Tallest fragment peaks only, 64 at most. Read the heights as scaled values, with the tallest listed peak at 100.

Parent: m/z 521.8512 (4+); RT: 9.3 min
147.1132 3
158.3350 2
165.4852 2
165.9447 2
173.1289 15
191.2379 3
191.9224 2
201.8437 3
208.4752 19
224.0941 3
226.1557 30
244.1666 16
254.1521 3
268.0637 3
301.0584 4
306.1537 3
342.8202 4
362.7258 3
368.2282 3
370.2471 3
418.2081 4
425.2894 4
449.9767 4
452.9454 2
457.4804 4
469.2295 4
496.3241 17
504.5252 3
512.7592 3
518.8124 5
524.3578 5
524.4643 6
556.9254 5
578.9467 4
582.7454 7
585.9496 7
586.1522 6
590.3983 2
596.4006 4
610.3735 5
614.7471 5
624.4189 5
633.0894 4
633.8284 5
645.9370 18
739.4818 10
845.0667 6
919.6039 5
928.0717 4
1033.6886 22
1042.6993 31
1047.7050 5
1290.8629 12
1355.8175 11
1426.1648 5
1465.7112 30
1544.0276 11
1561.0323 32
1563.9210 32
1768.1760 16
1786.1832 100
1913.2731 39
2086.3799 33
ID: AVKPKAAKPKVVKPKKAAPK
Est. probability: 90%
Modifications: none | Calculated monoisotopic mass: 2083.3721 Da | Explained intensity: 44% | Backbone bonds with an ion: 7 of 19 | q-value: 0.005 | Source protein: Histone H1.2 (H1-2, P16403) | Position in protein: 192-211 | Measured neutral mass: 2083.376 Da | Residues the ladder does not order: A1-K3, A6-K8, P9-K13, P14-A18
Labelled peaks: 147.1132 y1+ +K; 244.1666 y2+ +P; 739.4818 y7+; 370.2471 y7++; 1290.8629 y12+; 645.9370 y12++; 1561.0323 y15+ +AAK; 845.0667 y16++ +K; 1786.1832 y17+ +P; 524.3578 b5+; 226.1557 y2-H2O+; 368.2282 y4-H2O+; 1042.6993 precursor++; 425.2894 int KPKA; 496.3241 int PKAAK

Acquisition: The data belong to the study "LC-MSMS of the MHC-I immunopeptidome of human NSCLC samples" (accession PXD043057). The biological source of the sample is Homo sapiens. Recorded for this sample: material: lung tumor tissue; clinical group: non-small cell lung carcinoma; extract: MHC class I immunoprecipitation (W6/32), eluted peptides. Peptides analyzed as is, no protease digest. Instrument | orbitrap.